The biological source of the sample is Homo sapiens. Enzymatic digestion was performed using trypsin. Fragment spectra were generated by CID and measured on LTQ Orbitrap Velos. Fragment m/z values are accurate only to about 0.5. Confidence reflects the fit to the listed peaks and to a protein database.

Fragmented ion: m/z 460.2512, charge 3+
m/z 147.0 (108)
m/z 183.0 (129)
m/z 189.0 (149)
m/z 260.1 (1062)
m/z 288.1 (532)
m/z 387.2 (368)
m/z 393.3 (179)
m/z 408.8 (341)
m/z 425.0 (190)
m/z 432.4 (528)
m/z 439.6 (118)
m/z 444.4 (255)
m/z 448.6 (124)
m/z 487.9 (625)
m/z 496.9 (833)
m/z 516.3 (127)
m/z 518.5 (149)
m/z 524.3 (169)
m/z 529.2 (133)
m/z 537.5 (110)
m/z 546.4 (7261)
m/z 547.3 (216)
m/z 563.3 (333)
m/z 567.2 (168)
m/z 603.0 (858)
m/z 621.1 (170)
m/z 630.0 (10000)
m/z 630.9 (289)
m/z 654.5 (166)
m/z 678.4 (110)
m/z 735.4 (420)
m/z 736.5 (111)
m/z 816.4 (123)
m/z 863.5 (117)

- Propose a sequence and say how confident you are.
  C[Propionamide]LVEKGDVAFVK
Estimated confidence: highly likely, 90%
Not ruled out: nothing close

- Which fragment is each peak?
  546.4  y10^2+
260.1  a2
603.0  y11^2+
496.9  y9^2+
487.9  y9-H2O^2+
288.1  b2
432.4  y8^2+
735.4  y7
387.2  b3
408.8  b7^2+
563.3  y5
816.4  b7
863.5  y8
736.5  y7 isotope
678.4  y6

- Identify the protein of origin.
  Serotransferrin (TF, P02787), residues 542 to 553; number of other genes with the same peptide: 1.